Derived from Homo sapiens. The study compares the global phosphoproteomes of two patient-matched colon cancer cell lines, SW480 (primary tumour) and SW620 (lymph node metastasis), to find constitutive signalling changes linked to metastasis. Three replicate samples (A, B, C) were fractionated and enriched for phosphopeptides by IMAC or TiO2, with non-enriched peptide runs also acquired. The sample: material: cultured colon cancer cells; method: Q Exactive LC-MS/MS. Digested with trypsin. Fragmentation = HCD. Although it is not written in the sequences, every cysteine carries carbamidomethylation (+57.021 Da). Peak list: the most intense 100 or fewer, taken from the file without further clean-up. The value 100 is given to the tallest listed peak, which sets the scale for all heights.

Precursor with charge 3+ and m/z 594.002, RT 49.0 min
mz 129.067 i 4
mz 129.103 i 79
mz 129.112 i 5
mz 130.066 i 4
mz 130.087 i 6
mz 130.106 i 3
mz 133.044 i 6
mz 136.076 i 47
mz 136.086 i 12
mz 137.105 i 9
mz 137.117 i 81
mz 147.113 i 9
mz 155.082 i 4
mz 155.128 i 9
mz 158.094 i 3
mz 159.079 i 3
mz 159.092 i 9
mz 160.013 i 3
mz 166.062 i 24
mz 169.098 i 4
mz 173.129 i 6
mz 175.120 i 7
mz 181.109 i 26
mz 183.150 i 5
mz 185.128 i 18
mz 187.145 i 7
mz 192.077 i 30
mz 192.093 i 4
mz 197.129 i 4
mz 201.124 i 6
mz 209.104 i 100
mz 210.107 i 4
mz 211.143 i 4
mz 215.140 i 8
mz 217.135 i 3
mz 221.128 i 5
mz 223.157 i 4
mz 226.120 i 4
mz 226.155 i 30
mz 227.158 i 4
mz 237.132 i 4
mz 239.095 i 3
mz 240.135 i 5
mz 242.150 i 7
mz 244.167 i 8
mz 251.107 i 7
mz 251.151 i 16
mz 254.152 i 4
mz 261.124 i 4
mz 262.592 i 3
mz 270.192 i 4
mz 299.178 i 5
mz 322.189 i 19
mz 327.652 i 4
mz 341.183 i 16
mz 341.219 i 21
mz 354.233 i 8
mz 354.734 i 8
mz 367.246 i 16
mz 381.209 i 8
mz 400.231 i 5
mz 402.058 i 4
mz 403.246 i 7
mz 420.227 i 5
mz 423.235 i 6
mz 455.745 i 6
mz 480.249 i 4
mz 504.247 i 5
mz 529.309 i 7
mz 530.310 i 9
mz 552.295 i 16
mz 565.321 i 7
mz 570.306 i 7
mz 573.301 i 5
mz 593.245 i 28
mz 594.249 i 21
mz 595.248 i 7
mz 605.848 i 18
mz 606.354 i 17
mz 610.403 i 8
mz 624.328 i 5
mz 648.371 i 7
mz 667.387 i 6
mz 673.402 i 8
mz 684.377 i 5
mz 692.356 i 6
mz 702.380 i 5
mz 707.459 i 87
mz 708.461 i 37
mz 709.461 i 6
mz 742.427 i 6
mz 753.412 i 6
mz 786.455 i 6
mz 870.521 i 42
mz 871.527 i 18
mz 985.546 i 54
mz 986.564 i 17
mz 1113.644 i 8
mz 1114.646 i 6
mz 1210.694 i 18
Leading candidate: AHLTFPKDYPLRPPK
Conf.: 0.99
Monoisotopic mass: 1778.9832 Da; Source protein: Ubiquitin-conjugating enzyme E2 G1 (UBE2G1, P62253); Location: 57-71; Species: Homo sapiens; Residues whose order the peaks leave open: A1-H2, L11-R12
Interpreted peaks:
y1-H2O	129.103
y1-NH3	130.087
immonium Y	136.076
y1	147.113
a2	181.109
int(PL-CO)	183.150
int(LT-CO)	187.145
int(LT-H2O)	197.129
b2	209.104
b2 M+1	210.107
int(PL)	211.143
int(LT)	215.140
int(HL-CO)	223.157
y2-H2O	226.155
y2-H2O M+1	227.158
y2	244.167
int(HL)	251.151
int(YP)	261.124
int(LR)	270.192
b3	322.189
int(PKD)	341.183
y3	341.219
y6(2+)	354.233
int(PLR)	367.246
b4	423.235
b8(2+)	455.745
int(PKDY)	504.247
int(YPLR)	530.310
b5-H2O	552.295
b5	570.306
y10(2+)	605.848
y10(2+) M+1	606.354
y5	610.403
y6	707.459
y6 M+1	708.461
y6 M+2	709.461
y13(2+)	786.455
y7	870.521
y7 M+1	871.527
y8	985.546
y9	1113.644
y9 M+1	1114.646
y10	1210.694